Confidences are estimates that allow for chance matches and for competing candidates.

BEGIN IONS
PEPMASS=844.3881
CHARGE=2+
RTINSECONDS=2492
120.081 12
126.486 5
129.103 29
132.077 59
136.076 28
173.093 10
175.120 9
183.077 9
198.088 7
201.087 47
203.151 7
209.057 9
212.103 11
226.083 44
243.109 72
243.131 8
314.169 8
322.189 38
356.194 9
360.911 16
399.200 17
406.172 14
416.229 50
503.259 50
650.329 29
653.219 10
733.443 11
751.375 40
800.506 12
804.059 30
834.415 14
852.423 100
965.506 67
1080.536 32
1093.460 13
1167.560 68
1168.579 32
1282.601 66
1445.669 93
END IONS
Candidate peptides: {"NQYDSDITTFSPSGR": "near certain, 99%"}
Modifications: none; Theoretical neutral mass: 1686.7485 Da; Explained intensity: 68%; Bond coverage: 11 of 14; From protein: Proteasome subunit alpha type-1 (psmA1, Q27562); Location: 4-18; Taxon: Dictyostelium discoideum; Measured neutral mass: 1686.762 Da; Residues whose order the peaks leave open: N1-Q2, P12-G14
Peaks accounted for: {"175.120": "y1", "416.229": "y4", "503.259": "y5", "650.329": "y6", "751.375": "y7", "852.423": "y8", "965.506": "y9", "1080.536": "y10", "1167.560": "y11", "1282.601": "y12", "1445.669": "y13", "243.109": "b2", "406.172": "b3", "399.200": "y4-NH3", "834.415": "y8-H2O", "226.083": "b2-NH3", "120.081": "imm F", "136.076": "imm Y"}

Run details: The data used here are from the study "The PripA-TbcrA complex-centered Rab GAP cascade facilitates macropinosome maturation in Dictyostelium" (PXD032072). This one is from Dictyostelium discoideum. The proteins underwent trypsin digestion. Recorded with HCD fragmentation (instrument: Q Exactive).